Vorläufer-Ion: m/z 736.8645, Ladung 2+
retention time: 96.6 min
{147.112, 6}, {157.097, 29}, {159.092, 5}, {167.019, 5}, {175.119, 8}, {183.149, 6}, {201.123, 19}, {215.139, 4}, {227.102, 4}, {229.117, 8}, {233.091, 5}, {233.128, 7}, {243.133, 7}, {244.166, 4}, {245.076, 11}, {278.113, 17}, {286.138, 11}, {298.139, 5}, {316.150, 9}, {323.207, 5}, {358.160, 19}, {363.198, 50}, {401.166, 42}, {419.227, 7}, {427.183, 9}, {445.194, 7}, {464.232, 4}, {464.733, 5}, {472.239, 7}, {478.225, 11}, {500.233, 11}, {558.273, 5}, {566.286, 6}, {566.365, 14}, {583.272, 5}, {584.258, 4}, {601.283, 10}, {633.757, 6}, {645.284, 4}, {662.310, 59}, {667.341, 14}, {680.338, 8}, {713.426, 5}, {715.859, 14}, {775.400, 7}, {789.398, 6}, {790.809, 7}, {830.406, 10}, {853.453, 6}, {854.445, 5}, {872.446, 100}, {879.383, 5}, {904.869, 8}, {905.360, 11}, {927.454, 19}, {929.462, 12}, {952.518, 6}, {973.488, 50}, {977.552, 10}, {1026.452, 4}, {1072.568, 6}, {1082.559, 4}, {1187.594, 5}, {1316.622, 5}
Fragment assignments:
ion	m/z
y1	175.119
y3	363.198
y4	478.225
y6	662.310
y7	775.400
y8	872.446
y9	973.488
y10	1072.568
y11	1187.594
y12	1316.622
b1	157.097
b2	286.138
b3	401.166
b4	500.233
b5	601.283
y6-NH3	645.284
y8-H2O	854.445
b5-H2O	583.272
a4	472.239
int. VT	201.123
int. ED	245.076
int. DVT-H2O	298.139
int. DVT	316.150
int. EDVT	445.194
Potential peptides:
1. [Carbamyl]-IEDVTPIPSDSTR (fairly confident)
Modified residues: carbamylation on the N-terminus | Error: -0.7 ppm | Precursor neutral mass: 1471.714 Da

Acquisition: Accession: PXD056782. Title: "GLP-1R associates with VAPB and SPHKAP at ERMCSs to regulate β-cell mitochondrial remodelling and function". The specimen is from Rattus norvegicus. Sample details: material: beta cell line (insulinoma cells); extract: anti-FLAG co-immunoprecipitate, on-bead tryptic digest. Proteins were proteolysed with trypsin. The instrument in this experiment was Q Exactive; ions were fragmented by HCD.